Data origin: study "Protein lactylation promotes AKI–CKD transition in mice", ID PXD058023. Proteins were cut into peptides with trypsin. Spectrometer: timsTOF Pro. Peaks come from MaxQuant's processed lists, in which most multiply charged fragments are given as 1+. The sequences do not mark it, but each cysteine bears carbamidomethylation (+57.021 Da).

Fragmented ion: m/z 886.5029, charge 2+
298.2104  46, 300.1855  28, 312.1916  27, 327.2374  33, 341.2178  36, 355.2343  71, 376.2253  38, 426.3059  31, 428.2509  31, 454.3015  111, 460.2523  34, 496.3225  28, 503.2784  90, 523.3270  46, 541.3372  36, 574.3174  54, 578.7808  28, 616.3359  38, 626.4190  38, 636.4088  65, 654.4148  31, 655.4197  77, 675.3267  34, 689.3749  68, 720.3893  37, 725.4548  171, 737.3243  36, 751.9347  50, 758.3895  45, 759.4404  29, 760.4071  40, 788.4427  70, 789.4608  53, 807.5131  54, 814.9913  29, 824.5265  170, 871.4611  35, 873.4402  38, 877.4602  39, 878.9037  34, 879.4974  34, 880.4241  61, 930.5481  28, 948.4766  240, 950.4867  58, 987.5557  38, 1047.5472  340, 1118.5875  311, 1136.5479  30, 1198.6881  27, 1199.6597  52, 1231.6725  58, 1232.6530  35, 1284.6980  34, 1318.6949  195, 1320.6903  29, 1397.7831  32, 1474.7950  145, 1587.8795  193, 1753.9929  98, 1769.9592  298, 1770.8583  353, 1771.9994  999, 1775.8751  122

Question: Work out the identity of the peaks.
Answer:
503.2784  y5
574.3174  y6
788.4427  y7
948.4766  y8
1047.5472  y9
1118.5875  y10
1231.6725  y11
616.3359  y11++
1318.6949  y12
1474.7950  y14
1587.8795  y15
298.2104  b3
355.2343  b4
454.3015  b5
541.3372  b6
654.4148  b7
725.4548  b8
824.5265  b9
1198.6881  b11
1397.7831  b14
428.2509  y4-H2O
523.3270  b6-H2O
636.4088  b7-H2O
327.2374  a4
426.3059  a5
626.4190  a7
1771.9994  precursor

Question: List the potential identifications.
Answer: AILGVSLAVCK[hydroxyisobutyryl]AGAVEK (confidence 90%)